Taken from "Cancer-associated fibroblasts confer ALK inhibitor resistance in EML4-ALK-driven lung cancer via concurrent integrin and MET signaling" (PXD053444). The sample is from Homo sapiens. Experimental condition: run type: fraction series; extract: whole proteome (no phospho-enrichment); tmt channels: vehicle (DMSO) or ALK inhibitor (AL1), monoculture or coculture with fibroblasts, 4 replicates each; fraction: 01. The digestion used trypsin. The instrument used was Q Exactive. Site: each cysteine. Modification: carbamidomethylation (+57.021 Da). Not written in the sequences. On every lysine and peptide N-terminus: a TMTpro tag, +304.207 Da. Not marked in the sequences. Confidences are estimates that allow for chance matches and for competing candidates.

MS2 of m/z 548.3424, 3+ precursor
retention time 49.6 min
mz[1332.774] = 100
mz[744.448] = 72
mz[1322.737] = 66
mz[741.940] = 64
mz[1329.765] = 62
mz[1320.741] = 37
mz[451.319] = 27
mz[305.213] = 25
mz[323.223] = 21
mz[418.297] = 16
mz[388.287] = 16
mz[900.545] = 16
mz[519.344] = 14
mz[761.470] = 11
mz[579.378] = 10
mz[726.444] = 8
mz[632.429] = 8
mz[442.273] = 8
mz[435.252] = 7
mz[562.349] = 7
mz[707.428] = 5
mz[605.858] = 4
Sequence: LTLERFQK
How sure: confident, 99%
Theoretical neutral mass: 1642.0063 Da; Error: -0.6 ppm; Bond coverage: 7 of 7; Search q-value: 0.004; From protein: NudC domain-containing protein 2 (NUDCD2, Q8WVJ2); Protein positions: 122-129; Organism: Homo sapiens; Measured neutral mass: 1642.005 Da; Residues whose order the peaks leave open: none
Ion assignments:
- 305.213: cleaved tag
- 418.297: b1
- 451.319: y1
- 519.344: b2
- 562.349: y2-NH3
- 579.378: y2
- 632.429: b3
- 726.444: y3
- 761.470: b4
- 900.545: b5-NH3